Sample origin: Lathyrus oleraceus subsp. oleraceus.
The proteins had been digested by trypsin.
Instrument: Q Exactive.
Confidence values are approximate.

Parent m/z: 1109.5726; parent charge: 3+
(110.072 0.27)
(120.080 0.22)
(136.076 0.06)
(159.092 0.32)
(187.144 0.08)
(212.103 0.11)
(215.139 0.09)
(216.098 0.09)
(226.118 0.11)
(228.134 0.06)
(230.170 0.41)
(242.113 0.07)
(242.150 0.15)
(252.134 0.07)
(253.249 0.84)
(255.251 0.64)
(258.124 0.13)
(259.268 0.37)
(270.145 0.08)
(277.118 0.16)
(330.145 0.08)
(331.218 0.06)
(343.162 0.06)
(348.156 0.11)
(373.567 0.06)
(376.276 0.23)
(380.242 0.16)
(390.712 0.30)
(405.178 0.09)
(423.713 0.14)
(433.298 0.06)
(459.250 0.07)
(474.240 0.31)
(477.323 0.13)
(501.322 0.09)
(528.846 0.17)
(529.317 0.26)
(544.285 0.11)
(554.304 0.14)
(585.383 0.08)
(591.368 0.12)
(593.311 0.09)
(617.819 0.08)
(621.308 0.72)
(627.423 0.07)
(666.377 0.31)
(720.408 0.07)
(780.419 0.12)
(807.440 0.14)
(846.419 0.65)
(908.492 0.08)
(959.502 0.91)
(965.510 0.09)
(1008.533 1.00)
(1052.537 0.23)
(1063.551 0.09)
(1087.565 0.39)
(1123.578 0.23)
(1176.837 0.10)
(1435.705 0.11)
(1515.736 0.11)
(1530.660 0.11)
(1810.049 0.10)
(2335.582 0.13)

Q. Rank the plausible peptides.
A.
1. [TMT6plex]-EDFPQLQFEAAWALTNIASGTSENTK[TMT6plex]: 0.99

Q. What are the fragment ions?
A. 959.502: b6, 621.308: b3, 846.419: b5, 230.170: whole tag, 1087.565: b7, 159.092: imm W, 474.240: b2, 1123.578: y9, 1052.537: y8, 376.276: y1, 120.080: imm F, 807.440: y5, 477.323: y2, 591.368: y3, 348.156: internal FEA, 593.311: a3, 216.098: internal ASG, 405.178: internal QFE, 965.510: y7, 330.145: internal FEA-H2O, 908.492: y6, 720.408: y4, 331.218: a1

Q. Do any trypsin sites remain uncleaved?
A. There are none.

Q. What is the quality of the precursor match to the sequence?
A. Compared with the calculated m/z (1109.5697), the error amounts to +2.6 ppm.